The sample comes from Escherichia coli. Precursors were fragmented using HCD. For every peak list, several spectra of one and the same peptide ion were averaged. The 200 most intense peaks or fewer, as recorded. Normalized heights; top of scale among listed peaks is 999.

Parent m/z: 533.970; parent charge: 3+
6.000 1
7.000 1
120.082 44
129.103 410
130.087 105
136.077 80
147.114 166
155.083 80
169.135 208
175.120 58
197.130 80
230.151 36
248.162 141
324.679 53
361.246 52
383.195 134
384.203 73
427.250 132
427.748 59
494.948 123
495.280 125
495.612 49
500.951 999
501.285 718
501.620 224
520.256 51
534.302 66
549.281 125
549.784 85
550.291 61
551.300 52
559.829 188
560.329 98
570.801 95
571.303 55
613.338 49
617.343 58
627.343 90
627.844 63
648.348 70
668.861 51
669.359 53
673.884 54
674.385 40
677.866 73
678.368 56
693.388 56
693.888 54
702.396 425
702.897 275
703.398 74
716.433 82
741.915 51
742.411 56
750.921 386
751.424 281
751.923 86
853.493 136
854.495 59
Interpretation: VPGLDHKHNLQITK
Probability correct: 99%
Modified residues: none | Matched intensity: 80% | Cleavages seen: 10 of 13 | Order not shown by the fragments: H6-K7, N9-Q11
Fragment assignments:
m/z 147.114: y1
m/z 248.162: y2
m/z 361.246: y3
m/z 716.433: y6
m/z 853.493: y7
m/z 427.250: y7(2+)
m/z 559.829: y9(2+)
m/z 617.343: y10(2+)
m/z 673.884: y11(2+)
m/z 702.396: y12(2+)
m/z 750.921: y13(2+)
m/z 500.951: y13(3+)
m/z 197.130: b2
m/z 129.103: y1-H2O
m/z 130.087: y1-NH3
m/z 230.151: y2-H2O
m/z 693.388: y12-H2O(2+)
m/z 741.915: y13-H2O(2+)
m/z 742.411: y13-NH3(2+)
m/z 169.135: a2
m/z 155.083: int(PG)
m/z 383.195: int(PGLD)
m/z 520.256: int(PGLDH)
m/z 648.348: int(PGLDHK)
m/z 384.203: int(PGLD) iso1
m/z 427.748: y7(2+) iso1
m/z 501.285: y13(3+) iso1
m/z 501.620: y13(3+) iso2
m/z 560.329: y9(2+) iso1
m/z 674.385: y11(2+) iso1
m/z 693.888: y12-H2O(2+) iso1
m/z 702.897: y12(2+) iso1
m/z 703.398: y12(2+) iso2
m/z 751.424: y13(2+) iso1
m/z 751.923: y13(2+) iso2
m/z 854.495: y7 iso1